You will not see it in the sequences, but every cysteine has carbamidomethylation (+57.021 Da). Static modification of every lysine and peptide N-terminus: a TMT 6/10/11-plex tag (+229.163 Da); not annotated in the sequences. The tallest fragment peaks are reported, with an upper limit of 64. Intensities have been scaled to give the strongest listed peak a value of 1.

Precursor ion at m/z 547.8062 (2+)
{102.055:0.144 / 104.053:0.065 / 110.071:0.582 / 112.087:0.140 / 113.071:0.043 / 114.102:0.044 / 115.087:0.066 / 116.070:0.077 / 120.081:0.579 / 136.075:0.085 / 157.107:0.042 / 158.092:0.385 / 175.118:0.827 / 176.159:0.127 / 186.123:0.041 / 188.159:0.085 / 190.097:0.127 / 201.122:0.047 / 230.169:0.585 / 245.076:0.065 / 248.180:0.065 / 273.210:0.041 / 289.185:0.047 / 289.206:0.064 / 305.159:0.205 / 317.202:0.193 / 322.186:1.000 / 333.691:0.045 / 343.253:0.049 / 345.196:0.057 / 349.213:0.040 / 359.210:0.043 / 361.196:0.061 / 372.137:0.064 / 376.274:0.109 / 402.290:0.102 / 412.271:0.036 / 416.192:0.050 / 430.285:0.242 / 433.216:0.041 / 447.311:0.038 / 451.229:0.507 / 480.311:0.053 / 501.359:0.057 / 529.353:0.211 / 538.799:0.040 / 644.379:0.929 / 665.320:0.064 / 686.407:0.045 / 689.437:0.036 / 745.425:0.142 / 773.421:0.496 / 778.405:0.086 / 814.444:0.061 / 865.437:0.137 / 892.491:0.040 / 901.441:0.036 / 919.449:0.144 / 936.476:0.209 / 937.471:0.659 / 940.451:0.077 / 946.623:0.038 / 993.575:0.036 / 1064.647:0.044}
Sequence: SLVDEFR
Match confidence: 99%
Lower-ranked matches: none
Chemical formula: C46[13C]4H80N11[15N]O15 | Mass error: +0.7 ppm | Species: Nematostella vectensis | Observed mass: 1093.598 Da
Assignments: 102.06: E immonium | 112.09: R-NH3 immonium | 120.08: F immonium | 157.11: y(1)-H2O | 158.09: y(1)-NH3 | 175.12: y(1) | 230.17: whole tag | 245.08: int(DE) | 289.21: a(1) | 305.16: y(2)-NH3 | 317.20: b(1) | 322.19: y(2) | 402.29: a(2) | 412.27: b(2)-H2O | 430.29: b(2) | 433.22: y(3)-H2O | 451.23: y(3) | 501.36: a(3) | 529.35: b(3) | 538.80: p-H2O++ | 644.38: b(4) | 665.32: y(5) | 745.43: a(5) | 773.42: b(5) | 778.41: y(6)

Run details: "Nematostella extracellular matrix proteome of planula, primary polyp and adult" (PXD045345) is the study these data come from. Organism(s): Nematostella vectensis. Experimental condition: material: decellularized mesoglea (extracellular matrix). The peptides result from digestion with trypsin. The instrument used was Q Exactive.